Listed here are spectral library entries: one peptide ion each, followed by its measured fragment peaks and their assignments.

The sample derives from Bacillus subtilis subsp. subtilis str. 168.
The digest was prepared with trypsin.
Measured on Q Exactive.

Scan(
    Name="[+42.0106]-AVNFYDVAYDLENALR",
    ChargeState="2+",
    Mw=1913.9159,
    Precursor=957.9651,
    ions=[
    (120.081, 20, "imm F"),
    (129.102, 6),
    (136.076, 17, "imm Y"),
    (173.056, 8),
    (175.120, 23, "y1"),
    (183.149, 4),
    (185.129, 5, "a2"),
    (187.071, 4),
    (213.124, 44, "b2"),
    (214.119, 60, "internal-VN"),
    (229.116, 4),
    (234.125, 21, "internal-NF-28"),
    (258.857, 4),
    (262.119, 13, "internal-NF"),
    (288.202, 8, "y2"),
    (299.173, 5, "a3"),
    (316.166, 4),
    (327.166, 100, "b3"),
    (359.118, 9),
    (359.241, 5, "y3"),
    (426.168, 12, "internal-FYD"),
    (446.241, 9, "a4"),
    (473.281, 19, "y4"),
    (474.235, 60, "b4"),
    (479.231, 9),
    (540.211, 9, "internal-NFYD"),
    (602.328, 8, "y5"),
    (622.249, 8),
    (637.299, 6, "b5"),
    (639.281, 6),
    (715.414, 21, "y6"),
    (716.406, 5),
    (830.434, 21, "y7"),
    (993.498, 40, "y8"),
    (1064.539, 67, "y9"),
    (1163.607, 24, "y10"),
    (1278.637, 29, "y11"),
    (1279.620, 14),
    (1441.690, 40, "y12"),
    (1588.782, 4, "y13")
]
)
Match confidence: 99%

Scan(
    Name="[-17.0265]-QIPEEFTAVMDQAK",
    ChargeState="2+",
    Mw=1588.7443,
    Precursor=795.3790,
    ions=[
    (120.081, 10, "imm F"),
    (129.103, 6, "y1-18"),
    (130.066, 4),
    (130.087, 4, "y1-17"),
    (147.113, 10, "y1"),
    (197.128, 5, "a2"),
    (199.108, 38, "internal-PE-28"),
    (218.150, 9, "y2"),
    (227.103, 75, "internal-PE"),
    (259.092, 5, "internal-EE"),
    (272.162, 3, "internal-TAV"),
    (322.177, 6, "b3"),
    (328.150, 13),
    (328.198, 6, "y3-18"),
    (329.184, 9, "y3-17"),
    (338.136, 3, "internal-PEE-18"),
    (346.210, 14, "y3"),
    (356.146, 100, "internal-PEE"),
    (375.135, 3, "internal-MDQ"),
    (446.172, 3, "internal-MDQA"),
    (461.237, 18, "y4"),
    (475.221, 7),
    (503.215, 18, "internal-PEEF"),
    (580.263, 5, "b5"),
    (586.251, 9),
    (592.278, 29, "y5"),
    (604.263, 4, "internal-PEEFT"),
    (657.288, 3),
    (675.300, 4, "internal-PEEFTA"),
    (683.321, 11, "y12^2"),
    (683.831, 4),
    (691.347, 22, "y6"),
    (762.383, 28, "y7"),
    (863.430, 42, "y8"),
    (1010.499, 34, "y9"),
    (1121.534, 3, "y10-18"),
    (1139.543, 25, "y10"),
    (1250.569, 3, "y11-18"),
    (1268.587, 11, "y11"),
    (1347.624, 9, "y12-18")
]
)
Match confidence: 99%